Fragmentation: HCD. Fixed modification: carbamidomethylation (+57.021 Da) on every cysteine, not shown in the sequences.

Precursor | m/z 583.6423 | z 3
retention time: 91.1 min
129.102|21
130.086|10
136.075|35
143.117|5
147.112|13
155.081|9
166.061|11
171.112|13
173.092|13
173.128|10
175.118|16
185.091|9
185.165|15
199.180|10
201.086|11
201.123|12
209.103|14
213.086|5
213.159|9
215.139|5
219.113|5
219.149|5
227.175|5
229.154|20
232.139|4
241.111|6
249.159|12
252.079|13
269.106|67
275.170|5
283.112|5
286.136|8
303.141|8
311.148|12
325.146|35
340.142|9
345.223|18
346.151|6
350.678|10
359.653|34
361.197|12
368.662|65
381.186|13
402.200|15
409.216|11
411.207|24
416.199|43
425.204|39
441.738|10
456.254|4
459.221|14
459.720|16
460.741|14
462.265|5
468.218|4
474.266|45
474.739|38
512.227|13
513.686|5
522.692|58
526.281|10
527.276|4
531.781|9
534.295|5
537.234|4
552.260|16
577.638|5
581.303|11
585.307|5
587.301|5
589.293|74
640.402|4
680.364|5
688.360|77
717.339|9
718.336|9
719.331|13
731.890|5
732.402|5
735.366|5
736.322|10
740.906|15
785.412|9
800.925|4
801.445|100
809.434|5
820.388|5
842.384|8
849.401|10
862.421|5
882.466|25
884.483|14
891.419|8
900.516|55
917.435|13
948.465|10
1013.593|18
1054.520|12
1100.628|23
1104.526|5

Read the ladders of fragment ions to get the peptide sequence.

Precursor: m/z 583.6423; charge: 3+; neutral mass: 1747.905 Da.

y series from the C-terminal end, starting value H2O + H+ (19.018):
y1 175.118: +156.100 = R
y2 232.139: +57.021 = G
y3 345.223: +113.084 = L/I
y4 474.266: +129.043 = E
y5 589.293: +115.027 = D
y6 688.360: +99.067 = V
y7 801.445: +113.085 = L/I
y8 900.516: +99.071 = V
y9 1013.593: +113.077 = L/I
y10 1100.628: +87.035 = S
Delta (MH+ - last y): 648.28 = an unresolved gap

The b ladder begins at 1.007 (a proton) and is read from the N-terminus:
b2 269.106: +268.099 = a gap consistent with H + M
b3 340.142: +71.036 = A
b5 512.227: +172.085 = a gap consistent with A + T
b7 736.322: +224.095 = a gap consistent with H + S
b8 849.401: +113.079 = L/I
b9 948.465: +99.064 = V

From b 512.227, y 1100.628 and the neutral mass: 137.06 = H

That gives (268.099 Da)A(172.085 Da)HSLVLVDELGR; these steps do not settle the rest. L = Leu or Ile.

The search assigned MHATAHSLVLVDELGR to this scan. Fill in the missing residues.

268.099: MH, 268.099 by calculation
172.085: TA, 172.085 by calculation
Whole peptide: calculated 1747.904 Da, measured 1747.905.

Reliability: 99%
Marked peaks:
y1: 175.118
y2: 232.139
y3: 345.223
y4: 474.266
y5: 589.293
y6: 688.360
y7: 801.445
y8: 900.516
y9: 1013.593
y10: 1100.628
y14++: 740.906
y15++: 809.434
b2: 269.106
b3: 340.142
b5: 512.227
b6++: 325.146
b7: 736.322
b7++: 368.662
b8: 849.401
b8++: 425.204
b9: 948.465
b9++: 474.739
y4-H2O: 456.254
y15-NH3++: 800.925
b7-H2O++: 359.653
b8-H2O++: 416.199
a2: 241.111
prec-H2O+++: 577.638
internal LG-CO: 143.117
internal AT-H2O: 155.081
internal LG: 171.112
internal AT: 173.092
internal SL-CO: 173.128
internal LV-CO: 185.165
internal SL: 201.123
internal HA: 209.103
internal LV: 213.159
internal HATA: 381.186
internal AHSL: 409.216